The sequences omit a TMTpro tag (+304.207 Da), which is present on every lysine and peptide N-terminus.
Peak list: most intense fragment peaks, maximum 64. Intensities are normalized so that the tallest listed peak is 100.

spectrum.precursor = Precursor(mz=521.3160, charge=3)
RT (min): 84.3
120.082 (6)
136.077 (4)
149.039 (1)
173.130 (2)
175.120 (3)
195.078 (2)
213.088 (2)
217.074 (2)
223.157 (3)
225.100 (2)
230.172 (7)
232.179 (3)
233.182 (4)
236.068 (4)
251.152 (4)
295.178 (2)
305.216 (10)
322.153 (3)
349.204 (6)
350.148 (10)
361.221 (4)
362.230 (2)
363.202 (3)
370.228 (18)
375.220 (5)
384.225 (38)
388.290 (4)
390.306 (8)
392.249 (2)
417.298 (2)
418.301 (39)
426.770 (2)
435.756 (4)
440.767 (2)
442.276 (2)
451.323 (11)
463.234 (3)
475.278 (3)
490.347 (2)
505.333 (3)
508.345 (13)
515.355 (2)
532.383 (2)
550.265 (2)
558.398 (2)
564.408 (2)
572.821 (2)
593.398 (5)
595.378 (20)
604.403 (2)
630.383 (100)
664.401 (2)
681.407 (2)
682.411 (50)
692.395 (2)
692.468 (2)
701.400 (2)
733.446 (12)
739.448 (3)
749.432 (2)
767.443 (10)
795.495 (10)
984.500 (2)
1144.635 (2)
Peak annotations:
* 451.323 = y1
* 508.345 = y2
* 595.378 = y3
* 682.411 = y4
* 795.495 = y5
* 1144.635 = y8
* 572.821 = y8^2
* 418.301 = b1
* 515.355 = b2
* 630.383 = b3
* 767.443 = b4
* 384.225 = b4^2
* 440.767 = b5^2
* 664.401 = y4-H2O
* 749.432 = b4-H2O
* 375.220 = b4-H2O^2
* 475.278 = b6-H2O^2
* 390.306 = a1
* 739.448 = a4
* 213.088 = int. PD
* 223.157 = int. HL-CO
* 251.152 = int. HL
* 350.148 = int. PDH
* 463.234 = int. PDHL
* 550.265 = int. PDHLS
* 305.216 = intact tag
Leading candidate: IPDHLSSGK, almost certain
Modified residues: only the fixed ones | Explained intensity: 73% | Cleavages seen: 8 of 8 | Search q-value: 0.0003

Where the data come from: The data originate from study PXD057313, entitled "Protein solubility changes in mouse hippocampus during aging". Source species: Mus musculus. Sample conditions: run type: fraction series; material: hippocampus; fraction: 1. The proteins were cleaved with trypsin. Mass spectrometer Orbitrap Exploris 480, fragmentation HCD.